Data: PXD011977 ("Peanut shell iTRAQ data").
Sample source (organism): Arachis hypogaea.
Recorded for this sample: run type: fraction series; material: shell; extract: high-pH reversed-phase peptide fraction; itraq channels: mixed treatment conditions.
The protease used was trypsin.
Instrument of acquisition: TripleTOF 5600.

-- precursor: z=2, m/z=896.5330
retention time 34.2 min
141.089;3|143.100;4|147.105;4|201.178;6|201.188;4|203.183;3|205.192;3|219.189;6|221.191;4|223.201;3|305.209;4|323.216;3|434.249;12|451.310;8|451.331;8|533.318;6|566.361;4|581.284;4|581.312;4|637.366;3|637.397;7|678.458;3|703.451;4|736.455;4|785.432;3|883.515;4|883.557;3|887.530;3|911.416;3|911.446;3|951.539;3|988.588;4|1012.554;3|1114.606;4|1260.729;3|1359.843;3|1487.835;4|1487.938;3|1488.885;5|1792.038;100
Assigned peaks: 1792.038 parent, 434.249 b1, 451.310 y1, 533.318 b2, 1114.606 b7, 305.209 intact tag, 988.588 y5, 887.530 parent-H2O²⁺, 951.539 b6, 678.458 y3
Best hit: [iTRAQ8plex]-EVGLTFYLNK[iTRAQ8plex] 99%
PTMs: an iTRAQ 8-plex tag on the N-terminus and an iTRAQ 8-plex tag on K10; Calculated mass: 1791.0392 Da; Precursor mass error: +6.8 ppm; Matched intensity: 56%; Backbone bonds with an ion: 6 of 9; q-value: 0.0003; Observed mass: 1791.051 Da; Order not shown by the fragments: G3-T5, L8-N9